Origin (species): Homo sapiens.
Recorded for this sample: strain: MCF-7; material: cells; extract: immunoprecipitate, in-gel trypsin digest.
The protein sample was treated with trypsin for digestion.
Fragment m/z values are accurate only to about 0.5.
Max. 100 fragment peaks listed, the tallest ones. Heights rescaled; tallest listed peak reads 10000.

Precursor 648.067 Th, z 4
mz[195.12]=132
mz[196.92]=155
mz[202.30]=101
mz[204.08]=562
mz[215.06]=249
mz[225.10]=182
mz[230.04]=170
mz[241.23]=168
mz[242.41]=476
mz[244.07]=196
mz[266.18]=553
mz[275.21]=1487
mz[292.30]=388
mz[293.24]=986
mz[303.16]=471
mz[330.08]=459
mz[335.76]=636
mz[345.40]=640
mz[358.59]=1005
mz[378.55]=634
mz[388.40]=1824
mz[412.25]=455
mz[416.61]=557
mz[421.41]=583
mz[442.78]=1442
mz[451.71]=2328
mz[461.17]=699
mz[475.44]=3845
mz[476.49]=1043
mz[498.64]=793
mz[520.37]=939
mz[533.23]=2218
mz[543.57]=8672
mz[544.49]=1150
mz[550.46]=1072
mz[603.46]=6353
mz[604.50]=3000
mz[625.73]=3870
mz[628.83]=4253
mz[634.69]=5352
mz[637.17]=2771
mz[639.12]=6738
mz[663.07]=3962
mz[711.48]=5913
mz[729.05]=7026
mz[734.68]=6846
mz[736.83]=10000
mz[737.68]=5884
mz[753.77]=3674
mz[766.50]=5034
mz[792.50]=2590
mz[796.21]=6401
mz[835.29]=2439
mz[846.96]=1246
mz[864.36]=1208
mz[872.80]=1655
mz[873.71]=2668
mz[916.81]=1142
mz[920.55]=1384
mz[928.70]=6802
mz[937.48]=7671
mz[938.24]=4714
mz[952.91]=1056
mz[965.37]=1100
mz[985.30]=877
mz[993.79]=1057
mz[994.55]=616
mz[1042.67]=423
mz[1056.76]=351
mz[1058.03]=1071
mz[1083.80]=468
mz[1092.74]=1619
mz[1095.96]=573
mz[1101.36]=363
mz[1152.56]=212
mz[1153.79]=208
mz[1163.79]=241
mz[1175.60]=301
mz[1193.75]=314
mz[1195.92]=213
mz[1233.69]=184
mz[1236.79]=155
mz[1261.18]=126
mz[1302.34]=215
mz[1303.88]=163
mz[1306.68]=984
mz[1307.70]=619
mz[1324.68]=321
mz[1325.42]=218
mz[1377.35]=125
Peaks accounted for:
204.08,y2 +GK
275.21,y3 +A
388.40,y4 +L
475.44,y5 +S
603.46,y6 +Q
358.59,y7++ +L
753.77,y13++
835.29,y14++ +Y
952.91,y16++ +SM[+15.9949]
1152.56,y20++
920.55,b8
1324.68,b11 +YQI
663.07,b11++
872.80,b14++ +KYE
937.48,b15++ +E
625.73,b15+++
993.79,b16++ +L
1058.03,b17++ +Q
1101.36,b18++ +S
734.68,b18+++
1193.75,b20++ +LA
796.21,b20+++
928.70,b15-H2O++
1092.74,b18-H2O++
864.36,b14-NH3++ or b14-H2O++
476.49,y5 isotope
604.50,y6 isotope
Best match: [+42.0106]-SRAEAESM[+15.9949]YQIKYEELQSLAGK (uncertain)